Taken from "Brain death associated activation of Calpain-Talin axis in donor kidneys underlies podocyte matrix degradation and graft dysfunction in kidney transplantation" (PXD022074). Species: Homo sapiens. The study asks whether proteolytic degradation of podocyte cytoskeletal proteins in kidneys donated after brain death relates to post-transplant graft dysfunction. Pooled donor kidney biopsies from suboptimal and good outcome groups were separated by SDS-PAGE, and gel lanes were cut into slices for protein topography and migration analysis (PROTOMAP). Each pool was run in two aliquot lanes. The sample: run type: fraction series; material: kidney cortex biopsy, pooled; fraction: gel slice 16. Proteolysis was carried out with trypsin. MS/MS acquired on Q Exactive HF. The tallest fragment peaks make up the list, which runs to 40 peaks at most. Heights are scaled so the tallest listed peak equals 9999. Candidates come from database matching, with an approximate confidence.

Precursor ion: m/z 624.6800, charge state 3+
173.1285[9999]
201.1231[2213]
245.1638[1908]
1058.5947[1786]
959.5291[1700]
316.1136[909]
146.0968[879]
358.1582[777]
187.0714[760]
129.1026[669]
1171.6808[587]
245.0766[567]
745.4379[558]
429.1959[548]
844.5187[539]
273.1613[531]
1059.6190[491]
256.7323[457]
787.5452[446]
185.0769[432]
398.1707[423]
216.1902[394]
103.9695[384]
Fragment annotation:
129.1026 y1-H2O
173.1285 a2
187.0714 AD internal
201.1231 b2
245.0766 DE internal
358.1582 DEL internal
429.1959 LADE internal
745.4379 y6
844.5187 y7
959.5291 y8
1058.5947 y9
1171.6808 y10
Best candidate: SLADELALVDVLEDKLK at M+1
Match confidence: 90%
PTMs: none
Molecular formula: C83H143N19O29
Calculated monoisotopic mass: 1870.0299 Da
Bonds covered: 6 of 16
Measured neutral mass: 1871.018 Da (M+1 peak)